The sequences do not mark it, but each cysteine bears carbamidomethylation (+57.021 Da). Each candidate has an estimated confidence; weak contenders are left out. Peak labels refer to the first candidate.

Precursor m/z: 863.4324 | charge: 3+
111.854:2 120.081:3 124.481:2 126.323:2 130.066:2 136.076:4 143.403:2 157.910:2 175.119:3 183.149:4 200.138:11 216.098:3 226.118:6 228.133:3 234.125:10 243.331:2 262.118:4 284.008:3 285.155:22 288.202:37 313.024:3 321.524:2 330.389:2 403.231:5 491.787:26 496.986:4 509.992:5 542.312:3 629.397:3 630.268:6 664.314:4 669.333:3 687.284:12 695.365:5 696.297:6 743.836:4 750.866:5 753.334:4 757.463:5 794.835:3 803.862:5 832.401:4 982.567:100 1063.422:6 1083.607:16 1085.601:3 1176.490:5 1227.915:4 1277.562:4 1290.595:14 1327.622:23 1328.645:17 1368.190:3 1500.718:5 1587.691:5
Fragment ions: {"immonium F": 120.08, "immonium Y": 136.08, "y1": 175.12, "NL-28 internal": 200.14, "TN internal": 216.10, "PQ internal": 226.12, "NL internal": 228.13, "a2": 234.13, "b2": 262.12, "y2": 288.20, "y3": 403.23, "y8^2": 491.79, "y9^2": 542.31, "y5": 629.40, "b10-18^2": 630.27, "b11-18^2": 687.28, "b11^2": 696.30, "b12-18^2": 743.84, "y6": 757.46, "y8": 982.57, "b8": 1063.42, "y9": 1083.61, "b9": 1176.49, "b13-18": 1587.69}
Possible peptides:
  NFYNEHEEITNLTPQQLIDLR isolated at M+1 - 0.90
PTMs: none | Calculated monoisotopic mass: 2586.2714 Da | Share of listed intensity explained: 63% | Cleavages seen: 11 of 20 | From protein: ATP-dependent RNA helicase DDX42 (DDX42, Q86XP3) | Residues: 216-236 | Organism: Homo sapiens | Precursor neutral mass: 2587.275 Da (M+1 peak) | Residues whose order the peaks leave open: N1-F2, Y3-E8, T10-N11, P14-Q15

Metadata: The sample derives from Homo sapiens. Digestion was done with trypsin. How were the ions fragmented? By HCD.